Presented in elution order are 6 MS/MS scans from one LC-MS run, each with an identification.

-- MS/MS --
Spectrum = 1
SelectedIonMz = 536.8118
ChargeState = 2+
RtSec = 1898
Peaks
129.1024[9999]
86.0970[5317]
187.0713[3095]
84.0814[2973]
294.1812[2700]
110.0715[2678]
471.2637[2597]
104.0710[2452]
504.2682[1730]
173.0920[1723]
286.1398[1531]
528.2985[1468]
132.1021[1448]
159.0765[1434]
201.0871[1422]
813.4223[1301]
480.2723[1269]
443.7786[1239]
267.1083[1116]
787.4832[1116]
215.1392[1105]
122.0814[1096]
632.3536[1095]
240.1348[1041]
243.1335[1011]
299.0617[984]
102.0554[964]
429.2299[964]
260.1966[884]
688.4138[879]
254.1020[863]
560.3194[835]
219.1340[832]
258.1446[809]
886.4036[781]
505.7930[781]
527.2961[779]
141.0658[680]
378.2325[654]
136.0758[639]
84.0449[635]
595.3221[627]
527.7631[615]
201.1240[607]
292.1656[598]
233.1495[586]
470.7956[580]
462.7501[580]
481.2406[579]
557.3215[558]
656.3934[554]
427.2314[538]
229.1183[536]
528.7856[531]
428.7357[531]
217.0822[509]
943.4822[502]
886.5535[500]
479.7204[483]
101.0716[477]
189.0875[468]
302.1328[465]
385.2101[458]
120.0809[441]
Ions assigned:
y(1) +I	132.1021
y(2) +K	260.1966
y(4) +HY	560.3194
y(5) +K	688.4138
y(6) +V	787.4832
y(7) +V	886.5535
y(7) 2+	443.7786
b(2) +GE	187.0713
b(3) +V	286.1398
b(4) +V	385.2101
b(7) +KHY	813.4223
b(8) 2+ +K	471.2637
b(6)-H2O	632.3536
b(8)-NH3 2+	462.7501
a(2)	159.0765
a(3)	258.1446
p-NH3 2+	528.2985
int(KHYK)	557.3215
imm E-H2O	84.0449
imm K-NH3	84.0814
imm L/I	86.0970
imm E	102.0554
imm H	110.0715
imm Y	136.0758
Best hit: GEVVKHYKI
Estimated confidence: confident, 99%

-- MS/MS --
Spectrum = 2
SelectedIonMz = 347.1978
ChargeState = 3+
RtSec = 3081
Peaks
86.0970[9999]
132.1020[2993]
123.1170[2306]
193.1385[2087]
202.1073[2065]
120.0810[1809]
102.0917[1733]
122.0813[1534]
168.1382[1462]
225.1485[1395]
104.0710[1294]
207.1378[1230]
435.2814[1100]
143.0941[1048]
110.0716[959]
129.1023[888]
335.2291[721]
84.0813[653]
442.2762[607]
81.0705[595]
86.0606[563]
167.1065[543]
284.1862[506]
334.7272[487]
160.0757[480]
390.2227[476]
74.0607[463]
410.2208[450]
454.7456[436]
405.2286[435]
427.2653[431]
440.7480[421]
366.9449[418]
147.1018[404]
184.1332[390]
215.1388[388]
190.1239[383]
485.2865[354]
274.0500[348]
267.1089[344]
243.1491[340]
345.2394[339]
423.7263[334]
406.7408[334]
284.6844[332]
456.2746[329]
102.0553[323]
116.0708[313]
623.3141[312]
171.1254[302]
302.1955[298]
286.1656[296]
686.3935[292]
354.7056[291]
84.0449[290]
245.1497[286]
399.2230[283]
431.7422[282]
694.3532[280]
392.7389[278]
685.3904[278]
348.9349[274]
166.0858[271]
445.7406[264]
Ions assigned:
y(1) +L	132.1020
b(2) +HE	267.1089
b(5) +KVE	623.3141
b(8) 2+ +LTA	454.7456
b(7)-H2O 2+	410.2208
b(8)-H2O 2+	445.7406
imm T	74.0607
imm E-H2O	84.0449
imm K-NH3	84.0813
imm L/I	86.0970
imm E	102.0553
imm H	110.0716
Best hit: HEKVELTAL
Estimated confidence: fairly confident, 90%

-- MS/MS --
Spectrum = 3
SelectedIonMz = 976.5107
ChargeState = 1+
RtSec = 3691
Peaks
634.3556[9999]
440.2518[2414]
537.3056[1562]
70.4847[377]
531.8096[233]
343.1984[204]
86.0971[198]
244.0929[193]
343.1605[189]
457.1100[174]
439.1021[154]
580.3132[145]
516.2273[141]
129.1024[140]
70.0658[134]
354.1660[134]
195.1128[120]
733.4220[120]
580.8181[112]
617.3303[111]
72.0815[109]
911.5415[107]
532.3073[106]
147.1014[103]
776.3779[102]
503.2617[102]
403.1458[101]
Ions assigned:
y(3) +PNL	343.1984
y(4) +P	440.2518
y(5) +P	537.3056
y(6) +P	634.3556
y(7) +V	733.4220
b(2) +NE	244.0929
b(3) +V	343.1605
y(6)-NH3	617.3303
int(PP)	195.1128
int(PPPPN)	503.2617
imm P	70.0658
imm V	72.0815
imm L/I	86.0971
Best hit: NEVPPPPNL
Estimated confidence: confident, 99%

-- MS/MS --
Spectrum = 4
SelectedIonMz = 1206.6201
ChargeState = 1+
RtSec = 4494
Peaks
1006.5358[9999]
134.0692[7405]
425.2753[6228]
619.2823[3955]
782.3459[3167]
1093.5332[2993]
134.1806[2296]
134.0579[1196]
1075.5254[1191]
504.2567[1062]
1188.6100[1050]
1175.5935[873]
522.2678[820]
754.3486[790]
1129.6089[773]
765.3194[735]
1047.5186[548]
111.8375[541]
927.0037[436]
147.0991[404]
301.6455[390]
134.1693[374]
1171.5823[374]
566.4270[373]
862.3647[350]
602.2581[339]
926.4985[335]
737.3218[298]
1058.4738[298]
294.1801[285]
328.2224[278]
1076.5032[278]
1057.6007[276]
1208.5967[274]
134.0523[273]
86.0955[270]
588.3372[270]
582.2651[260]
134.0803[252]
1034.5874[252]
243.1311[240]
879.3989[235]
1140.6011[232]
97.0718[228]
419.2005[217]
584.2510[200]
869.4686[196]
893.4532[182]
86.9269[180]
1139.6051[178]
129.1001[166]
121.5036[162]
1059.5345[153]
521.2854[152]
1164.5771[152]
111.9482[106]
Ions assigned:
y(3) +PVL	328.2224
y(4) +P	425.2753
y(5) +Y	588.3372
y(8) +FRD	1006.5358
b(4)	504.2567
b(5) +D	619.2823
b(6) +Y	782.3459
b(7) +P	879.3989
b(9) +PV	1075.5254
b(5)-NH3	602.2581
b(6)-NH3	765.3194
b(7)-NH3	862.3647
a(6)	754.3486
a(9)	1047.5186
p-H2O	1188.6100
int(PPV)	294.1801
int(FRD)	419.2005
int(FRDY)	582.2651
imm L/I	86.0955
Best hit: AEFRDYPPVL
Estimated confidence: confident, 99%

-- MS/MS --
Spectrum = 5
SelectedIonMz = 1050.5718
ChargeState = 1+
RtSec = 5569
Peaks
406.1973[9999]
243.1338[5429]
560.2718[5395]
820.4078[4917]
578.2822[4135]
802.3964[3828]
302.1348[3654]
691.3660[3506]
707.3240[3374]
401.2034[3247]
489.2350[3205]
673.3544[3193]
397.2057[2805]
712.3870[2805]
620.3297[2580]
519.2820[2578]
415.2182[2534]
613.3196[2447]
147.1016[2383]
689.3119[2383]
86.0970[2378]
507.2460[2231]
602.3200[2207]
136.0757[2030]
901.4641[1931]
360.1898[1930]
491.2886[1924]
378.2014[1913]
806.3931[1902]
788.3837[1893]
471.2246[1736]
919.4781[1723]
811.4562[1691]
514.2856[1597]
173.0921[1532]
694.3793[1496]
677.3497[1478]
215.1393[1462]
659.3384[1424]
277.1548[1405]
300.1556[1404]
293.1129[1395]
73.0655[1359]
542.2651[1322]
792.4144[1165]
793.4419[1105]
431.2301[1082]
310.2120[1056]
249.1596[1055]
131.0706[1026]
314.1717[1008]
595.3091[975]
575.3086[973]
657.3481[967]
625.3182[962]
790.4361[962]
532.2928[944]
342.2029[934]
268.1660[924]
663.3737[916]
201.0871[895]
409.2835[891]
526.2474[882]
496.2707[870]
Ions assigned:
y(5)	532.2928
b(2) +LE	243.1338
b(3) +Y	406.1973
b(4) +L	519.2820
b(5) +T	620.3297
b(6) +A	691.3660
b(7) +E	820.4078
b(8) +V	919.4781
y(3)-H2O	342.2029
y(5)-H2O	514.2856
y(7)-H2O	790.4361
b(5)-H2O	602.3200
b(6)-H2O	673.3544
b(7)-H2O	802.3964
b(8)-H2O	901.4641
a(2)	215.1393
a(3)	378.2014
a(4)	491.2886
a(6)	663.3737
a(7)	792.4144
int(AEV)	300.1556
int(TAE)	302.1348
int(TAEV)	401.2034
int(LTAE)	415.2182
int(EYLT)	507.2460
imm L/I	86.0970
imm Y	136.0757
Best hit: LEYLTAEVL
Estimated confidence: confident, 99%

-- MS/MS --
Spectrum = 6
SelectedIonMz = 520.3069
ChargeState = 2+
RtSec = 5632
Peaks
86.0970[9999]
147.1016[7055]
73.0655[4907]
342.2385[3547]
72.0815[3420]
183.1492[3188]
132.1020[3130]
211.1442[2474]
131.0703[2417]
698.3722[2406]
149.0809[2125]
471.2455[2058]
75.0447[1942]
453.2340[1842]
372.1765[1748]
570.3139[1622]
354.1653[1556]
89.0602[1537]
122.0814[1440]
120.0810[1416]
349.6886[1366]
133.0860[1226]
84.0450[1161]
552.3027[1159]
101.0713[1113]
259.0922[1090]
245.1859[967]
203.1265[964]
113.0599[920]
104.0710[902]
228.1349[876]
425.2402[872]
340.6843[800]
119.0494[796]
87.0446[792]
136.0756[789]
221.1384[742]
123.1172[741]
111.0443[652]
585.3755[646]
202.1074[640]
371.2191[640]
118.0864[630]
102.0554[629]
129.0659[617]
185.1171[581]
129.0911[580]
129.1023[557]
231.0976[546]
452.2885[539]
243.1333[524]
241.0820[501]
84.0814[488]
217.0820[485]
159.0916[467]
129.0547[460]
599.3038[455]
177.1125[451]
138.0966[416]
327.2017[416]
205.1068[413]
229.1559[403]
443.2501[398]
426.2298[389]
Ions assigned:
y(1) +L	132.1020
y(2) +L	245.1859
y(3) +P	342.2385
b(2) +EE	259.0922
b(3) +L	372.1765
b(4) +V	471.2455
b(5) +V	570.3139
b(6) +Q	698.3722
y(4)-H2O	452.2885
b(2)-H2O	241.0820
b(3)-H2O	354.1653
b(4)-H2O	453.2340
b(5)-H2O	552.3027
a(1)	102.0554
a(2)	231.0976
a(4)	443.2501
int(VVQ)	327.2017
imm V	72.0815
imm E-H2O	84.0450
imm L/I	86.0970
imm Q	101.0713
Best hit: EELVVQPLL
Estimated confidence: confident, 99%

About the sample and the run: The biological source of the sample is Homo sapiens. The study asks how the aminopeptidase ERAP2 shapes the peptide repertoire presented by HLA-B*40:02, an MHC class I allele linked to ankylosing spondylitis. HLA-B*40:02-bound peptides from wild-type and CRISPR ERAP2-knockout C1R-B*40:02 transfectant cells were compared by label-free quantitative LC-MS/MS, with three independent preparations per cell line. Recorded for this sample: strain: HMy2.C1R transfected with HLA-B*40:02; material: B lymphoblastoid cells; extract: HLA class I-bound peptides (W6/32 immunoaffinity, acid elution). These are peptides measured without any protease digest. The mass spectrometer used was Q Exactive, with HCD as the fragmentation method.